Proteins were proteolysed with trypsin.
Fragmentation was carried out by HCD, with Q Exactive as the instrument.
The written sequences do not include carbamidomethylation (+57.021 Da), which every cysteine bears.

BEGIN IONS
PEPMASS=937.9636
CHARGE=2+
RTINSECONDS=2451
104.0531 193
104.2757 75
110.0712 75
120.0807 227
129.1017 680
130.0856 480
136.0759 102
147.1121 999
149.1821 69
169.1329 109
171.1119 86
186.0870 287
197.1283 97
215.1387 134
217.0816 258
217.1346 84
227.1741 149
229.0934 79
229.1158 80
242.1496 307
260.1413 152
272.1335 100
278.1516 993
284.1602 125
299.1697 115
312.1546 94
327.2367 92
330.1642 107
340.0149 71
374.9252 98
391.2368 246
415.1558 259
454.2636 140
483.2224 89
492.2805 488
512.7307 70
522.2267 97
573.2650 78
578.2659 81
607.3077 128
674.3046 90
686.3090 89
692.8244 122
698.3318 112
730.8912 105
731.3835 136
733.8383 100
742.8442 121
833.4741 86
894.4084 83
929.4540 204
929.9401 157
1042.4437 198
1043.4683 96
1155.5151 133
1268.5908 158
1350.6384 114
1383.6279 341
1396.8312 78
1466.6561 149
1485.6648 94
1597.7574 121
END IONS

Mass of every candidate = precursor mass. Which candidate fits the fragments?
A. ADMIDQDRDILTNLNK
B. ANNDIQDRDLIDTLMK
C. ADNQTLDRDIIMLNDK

B, that is, ANNDIQDRDLIDTLMK.

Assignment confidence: 99%
Labelled peaks: [(147.1121, "y1"), (278.1516, "y2"), (391.2368, "y3"), (492.2805, "y4"), (607.3077, "y5"), (833.4741, "y7"), (730.8912, "y12(2+)"), (186.0870, "b2"), (415.1558, "b4"), (1042.4437, "b9"), (1155.5151, "b10"), (578.2659, "b10(2+)"), (1268.5908, "b11"), (1383.6279, "b12"), (742.8442, "b13(2+)"), (1597.7574, "b14"), (129.1017, "y1-H2O"), (130.0856, "y1-NH3"), (260.1413, "y2-H2O"), (512.7307, "b9-H2O(2+)"), (1466.6561, "b13-H2O"), (733.8383, "b13-H2O(2+)"), (272.1335, "a3"), (929.4540, "precursor-NH3(2+)"), (197.1283, "int(TL-H2O)"), (215.1387, "int(TL)"), (217.0816, "int(DT)"), (227.1741, "int(LI)"), (229.0934, "int(NN)"), (229.1158, "int(DI)"), (242.1496, "int(IQ)"), (312.1546, "int(IDT-H2O)"), (330.1642, "int(IDT)"), (104.0531, "immonium M")]